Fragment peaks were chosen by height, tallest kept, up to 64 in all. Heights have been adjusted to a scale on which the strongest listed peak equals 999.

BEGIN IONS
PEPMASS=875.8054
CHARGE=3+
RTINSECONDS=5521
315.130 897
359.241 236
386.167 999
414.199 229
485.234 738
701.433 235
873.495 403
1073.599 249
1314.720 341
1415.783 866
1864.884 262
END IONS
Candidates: {"AGADAVLAASVFHTGALTVGDVKDALR": "good"}
PTMs: none; Precursor mass error: +0.8 ppm; Explained intensity: 91%; Measured neutral mass: 2624.394 Da
Peaks accounted for:
- 359.241: y3
- 701.433: y6
- 873.495: y8
- 1073.599: y10
- 1314.720: y13
- 1415.783: y14
- 315.130: b4
- 386.167: b5
- 485.234: b6

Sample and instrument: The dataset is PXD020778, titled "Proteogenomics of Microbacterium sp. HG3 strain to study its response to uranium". Source organism: Microbacterium sp. Conditions of this sample: strain: HG3. Enzyme used for proteolysis: trypsin. Instrument: Q Exactive HF.